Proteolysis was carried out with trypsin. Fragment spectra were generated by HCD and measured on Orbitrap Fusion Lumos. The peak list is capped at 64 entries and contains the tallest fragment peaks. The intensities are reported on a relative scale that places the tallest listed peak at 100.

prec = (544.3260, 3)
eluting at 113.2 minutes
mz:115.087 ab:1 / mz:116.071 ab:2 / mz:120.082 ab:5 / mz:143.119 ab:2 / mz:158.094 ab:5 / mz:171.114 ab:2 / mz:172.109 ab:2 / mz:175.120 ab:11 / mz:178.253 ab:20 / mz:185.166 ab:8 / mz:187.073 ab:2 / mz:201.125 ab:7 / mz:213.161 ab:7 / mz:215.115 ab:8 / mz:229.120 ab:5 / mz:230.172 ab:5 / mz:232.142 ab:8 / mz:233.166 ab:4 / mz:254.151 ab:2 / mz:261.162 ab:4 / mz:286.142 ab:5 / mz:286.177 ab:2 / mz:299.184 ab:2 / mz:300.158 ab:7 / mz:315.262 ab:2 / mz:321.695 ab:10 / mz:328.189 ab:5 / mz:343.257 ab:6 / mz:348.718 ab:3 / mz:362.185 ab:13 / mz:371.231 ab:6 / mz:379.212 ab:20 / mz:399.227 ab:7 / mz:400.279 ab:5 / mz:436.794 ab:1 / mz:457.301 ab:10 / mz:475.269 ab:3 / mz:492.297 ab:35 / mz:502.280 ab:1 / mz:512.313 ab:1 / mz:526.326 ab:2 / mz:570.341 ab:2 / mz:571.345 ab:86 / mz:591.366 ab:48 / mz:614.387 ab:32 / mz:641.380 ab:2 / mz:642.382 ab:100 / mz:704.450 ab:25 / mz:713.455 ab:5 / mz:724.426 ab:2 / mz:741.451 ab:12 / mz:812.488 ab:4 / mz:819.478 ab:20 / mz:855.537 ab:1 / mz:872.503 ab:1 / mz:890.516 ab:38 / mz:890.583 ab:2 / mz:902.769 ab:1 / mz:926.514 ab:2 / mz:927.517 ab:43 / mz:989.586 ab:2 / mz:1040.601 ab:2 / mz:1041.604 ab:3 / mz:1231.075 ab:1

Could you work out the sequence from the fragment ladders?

The precursor has m/z 544.3260 and charge 3+, which gives a neutral mass of 1629.956 Da.

Beginning at water plus a proton (19.018), read the y ions from the C-terminus:
y1 175.120: +156.102 = R
y2 232.142: +57.022 = G
y3 379.212: +147.070 = F
y4 492.297: +113.085 = L/I
y5 591.366: +99.069 = V
y6 704.450: +113.084 = L/I
y7 819.478: +115.028 = D
y8 890.516: +71.038 = A
y9 989.586: +99.070 = V
Last y -> MH+ (whole peptide): 641.38 = an unread stretch

b ladder as read from the N-terminus, with a proton (1.007) as the base:
b1 343.257: +342.250 = L/I with the terminal +229.16
b2 400.279: +57.022 = G
b3 457.301: +57.022 = G
b4 571.345: +114.044 = N
b5 642.382: +71.037 = A
b6 741.451: +99.069 = V
b7 812.488: +71.037 = A
b8 927.517: +115.029 = D
b9 1040.601: +113.084 = L/I

The peptide assignment is [TMT6plex]-LGGNAVADIVIFGR, for which the calculated mass is 1629.941 Da. These steps cannot tell L from I.

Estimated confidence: confident
Ion assignments: 120.082 is F immonium, 143.119 is internal-AV-CO, 158.094 is y1-NH3+, 171.114 is internal-AV, 175.120 is y1+, 185.166 is internal-IV-CO, 187.073 is internal-AD, 201.125 is internal-DI-CO, 213.161 is internal-IV, 215.115 is y2-NH3+, 229.120 is internal-DI, 230.172 is intact tag, 232.142 is y2+, 233.166 is internal-IF-CO, 261.162 is internal-IF, 286.142 is internal-VAD, 300.158 is internal-ADI, 315.262 is a1+, 328.189 is internal-DIV, 343.257 is b1+, 362.185 is y3-NH3+, 379.212 is y3+, 399.227 is internal-VADI, 400.279 is b2+, 457.301 is b3+, 475.269 is y4-NH3+, 492.297 is y4+, 571.345 is b4+, 591.366 is y5+, 614.387 is a5+, 642.382 is b5+, 704.450 is y6+, 713.455 is a6+, 724.426 is b6-NH3+, 741.451 is b6+, 812.488 is b7+, 819.478 is y7+, 872.503 is y8-H2O+, 890.516 is y8+, 927.517 is b8+, 989.586 is y9+, 1040.601 is b9+